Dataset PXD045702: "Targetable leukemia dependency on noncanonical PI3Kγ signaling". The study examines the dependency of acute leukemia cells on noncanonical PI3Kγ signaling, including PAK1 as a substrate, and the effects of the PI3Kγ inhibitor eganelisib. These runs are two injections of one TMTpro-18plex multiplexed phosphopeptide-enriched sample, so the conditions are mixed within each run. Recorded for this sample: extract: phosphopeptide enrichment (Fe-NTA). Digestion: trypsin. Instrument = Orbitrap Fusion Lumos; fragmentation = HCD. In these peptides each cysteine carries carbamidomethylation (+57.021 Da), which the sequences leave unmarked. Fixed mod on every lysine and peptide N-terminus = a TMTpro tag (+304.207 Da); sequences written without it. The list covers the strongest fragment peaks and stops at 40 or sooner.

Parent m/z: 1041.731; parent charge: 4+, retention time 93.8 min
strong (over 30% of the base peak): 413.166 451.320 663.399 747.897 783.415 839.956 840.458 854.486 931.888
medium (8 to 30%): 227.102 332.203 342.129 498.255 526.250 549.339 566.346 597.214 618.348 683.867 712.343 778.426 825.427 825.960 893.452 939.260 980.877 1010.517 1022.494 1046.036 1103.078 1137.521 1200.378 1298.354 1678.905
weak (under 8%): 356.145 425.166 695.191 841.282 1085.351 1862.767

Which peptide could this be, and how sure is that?
MLPHAPGVQMQAIPEDAIPEES[+79.9663]GDEDEDDPDK
Conf.: confident, 99%

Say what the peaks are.
451.320 -> y1; 566.346 -> y2; 663.399 -> y3; 332.203 -> y3²⁺; 778.426 -> y4; 893.452 -> y5; 1022.494 -> y6; 1137.521 -> y7; 980.877 -> y14²⁺; 549.339 -> b2; 854.486 -> b5; 618.348 -> b9²⁺; 683.867 -> b10²⁺; 747.897 -> b11²⁺; 783.415 -> b12²⁺; 1678.905 -> b13; 839.956 -> b13²⁺; 1010.517 -> b16²⁺; 1046.036 -> b17²⁺; 1862.767 -> y14-H3PO4; 931.888 -> y14-H3PO4²⁺; 227.102 -> internal PE; 342.129 -> internal PED; 356.145 -> internal PEE; 413.166 -> internal PEDA; 526.250 -> internal PEDAI; 695.191 -> internal PEES[+79.9663]GD; 840.458 -> b13²⁺ iso1

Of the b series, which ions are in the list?
b2, b5, b9, b10, b11, b12, b13, b16 and b17.